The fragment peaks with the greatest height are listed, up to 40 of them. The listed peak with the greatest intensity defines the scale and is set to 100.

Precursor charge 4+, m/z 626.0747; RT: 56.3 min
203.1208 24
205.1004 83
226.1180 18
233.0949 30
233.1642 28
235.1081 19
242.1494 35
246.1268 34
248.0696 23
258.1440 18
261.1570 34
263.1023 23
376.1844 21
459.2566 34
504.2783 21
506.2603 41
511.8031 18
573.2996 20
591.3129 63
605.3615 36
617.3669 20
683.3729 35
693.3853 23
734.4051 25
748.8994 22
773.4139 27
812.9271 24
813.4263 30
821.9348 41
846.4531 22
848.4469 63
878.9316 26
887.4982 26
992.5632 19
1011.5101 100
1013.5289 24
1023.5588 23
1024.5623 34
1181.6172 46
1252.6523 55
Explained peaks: y8 = 1011.5101 | y10^2+ = 591.3129 | y7 = 848.4469 | y11 = 1252.6523 | y10 = 1181.6172 | y8^2+ = 506.2603 | y5 = 605.3615 | y12^2+ = 683.3729 | internal-LQ = 242.1494 | internal-TTKQ = 459.2566 | y16^2+ = 878.9316 | y6 = 734.4051 | internal-SC(cam) = 248.0696 | internal-DF = 263.1023 | internal-DFL = 376.1844 | b4 = 504.2783 | b5 = 617.3669 | internal-DF-28 = 235.1081 | y2-17 = 258.1440
Leading candidate: IKDFLQGSSC(cam)IAGIYNETTKQK
How sure: 90%
Calculated monoisotopic mass: 2500.2632 Da | Share of listed intensity explained: 54% | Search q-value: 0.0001 | From protein: Desmoplakin (DSP, P15924) | Precursor neutral mass: 2500.270 Da

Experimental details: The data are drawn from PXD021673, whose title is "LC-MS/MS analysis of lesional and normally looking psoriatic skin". Derived from Homo sapiens. The sample: material: healthy skin; clinical group: healthy volunteer. The protease here was trypsin. Acquisition details: instrument Q Exactive, fragmentation HCD.